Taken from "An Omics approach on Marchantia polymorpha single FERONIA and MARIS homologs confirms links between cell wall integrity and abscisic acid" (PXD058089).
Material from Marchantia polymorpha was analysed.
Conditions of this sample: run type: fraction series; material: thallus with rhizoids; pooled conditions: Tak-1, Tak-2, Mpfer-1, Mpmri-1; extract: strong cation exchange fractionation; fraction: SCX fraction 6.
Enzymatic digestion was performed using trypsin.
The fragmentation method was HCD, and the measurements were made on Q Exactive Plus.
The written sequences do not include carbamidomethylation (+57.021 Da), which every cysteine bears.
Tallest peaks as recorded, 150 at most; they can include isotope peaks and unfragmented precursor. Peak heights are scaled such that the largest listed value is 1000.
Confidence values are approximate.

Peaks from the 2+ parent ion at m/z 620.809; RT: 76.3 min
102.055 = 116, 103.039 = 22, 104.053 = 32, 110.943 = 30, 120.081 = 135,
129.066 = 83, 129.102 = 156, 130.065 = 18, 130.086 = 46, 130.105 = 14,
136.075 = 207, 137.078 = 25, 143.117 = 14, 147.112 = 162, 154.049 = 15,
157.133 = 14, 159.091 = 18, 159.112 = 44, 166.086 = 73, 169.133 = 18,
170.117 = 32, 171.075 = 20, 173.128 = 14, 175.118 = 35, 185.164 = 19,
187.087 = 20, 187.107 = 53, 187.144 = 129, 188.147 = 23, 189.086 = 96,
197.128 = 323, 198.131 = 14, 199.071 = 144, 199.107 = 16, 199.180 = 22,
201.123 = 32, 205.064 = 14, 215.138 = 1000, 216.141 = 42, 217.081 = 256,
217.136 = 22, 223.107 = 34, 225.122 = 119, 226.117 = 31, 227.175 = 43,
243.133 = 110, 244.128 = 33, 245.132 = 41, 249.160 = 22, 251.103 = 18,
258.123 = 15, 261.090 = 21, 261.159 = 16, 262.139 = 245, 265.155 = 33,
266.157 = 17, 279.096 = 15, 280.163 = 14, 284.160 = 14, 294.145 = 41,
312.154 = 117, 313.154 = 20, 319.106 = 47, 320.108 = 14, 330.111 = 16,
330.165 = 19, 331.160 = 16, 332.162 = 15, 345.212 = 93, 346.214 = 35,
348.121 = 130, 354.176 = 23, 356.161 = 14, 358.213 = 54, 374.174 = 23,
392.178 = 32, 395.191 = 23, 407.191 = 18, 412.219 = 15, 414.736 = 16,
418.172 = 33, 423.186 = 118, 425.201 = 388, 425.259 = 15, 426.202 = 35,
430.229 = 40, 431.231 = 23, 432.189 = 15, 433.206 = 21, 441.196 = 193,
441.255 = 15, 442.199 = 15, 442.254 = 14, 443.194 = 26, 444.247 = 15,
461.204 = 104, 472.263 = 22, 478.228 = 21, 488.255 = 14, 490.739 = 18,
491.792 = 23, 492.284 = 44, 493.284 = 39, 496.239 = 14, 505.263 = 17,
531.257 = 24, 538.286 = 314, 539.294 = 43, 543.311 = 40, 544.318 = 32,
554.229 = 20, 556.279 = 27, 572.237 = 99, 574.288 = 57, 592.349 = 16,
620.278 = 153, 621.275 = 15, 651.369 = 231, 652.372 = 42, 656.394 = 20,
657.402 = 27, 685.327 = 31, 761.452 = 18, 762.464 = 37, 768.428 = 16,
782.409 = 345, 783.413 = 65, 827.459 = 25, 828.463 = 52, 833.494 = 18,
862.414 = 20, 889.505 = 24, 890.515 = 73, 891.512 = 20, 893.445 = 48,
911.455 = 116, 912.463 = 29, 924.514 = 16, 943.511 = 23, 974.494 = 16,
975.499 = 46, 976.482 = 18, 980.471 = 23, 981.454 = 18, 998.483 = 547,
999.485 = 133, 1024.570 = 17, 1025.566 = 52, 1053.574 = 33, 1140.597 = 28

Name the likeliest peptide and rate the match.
{"EISEMLLYDK": "99%"}

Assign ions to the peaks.
ion	m/z
a1	102.055
M immonium	104.053
y1-H2O	129.102
y1-NH3	130.086
y1-H2O iso1	130.105
Y immonium	136.075
Y immonium iso1	137.078
y1	147.112
internal-IS-CO	173.128
internal-SE-CO	189.086
internal-SE-H2O	199.071
internal-LL-CO	199.180
internal-IS	201.123
a2	215.138
a2 iso1	216.141
internal-SE	217.081
internal-ML-CO	217.136
b2-H2O	225.122
internal-LL	227.175
b2	243.133
y2-H2O	244.128
internal-ML	245.132
internal-YD-CO	251.103
internal-EM	261.090
y2	262.139
internal-YD	279.096
b3-H2O	312.154
internal-SEM-H2O	330.111
b3	330.165
internal-SEM	348.121
internal-EML-H2O	356.161
internal-MLL	358.213
internal-EML	374.174
internal-LYD	392.178
y3-H2O	407.191
y3	425.201
y3 iso1	426.202
b4-H2O	441.196
b4-H2O iso1	442.199
internal-ISEM	461.204
y8-H2O(2+)	490.739
internal-LLYD	505.263
y4	538.286
y4 iso1	539.294
b5-H2O	572.237
y5	651.369
y5 iso1	652.372
b6-H2O	685.327
y6	782.409
y6 iso1	783.413
y7-H2O	893.445
y7	911.455
y7 iso1	912.463
y8-H2O	980.471
y8-NH3	981.454
y8	998.483
y8 iso1	999.485

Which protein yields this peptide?
Ribosome-binding factor A (Mp_1g03290, A0AAF6AL15), residues 91 to 100; it is shared, with other genes numbering 1.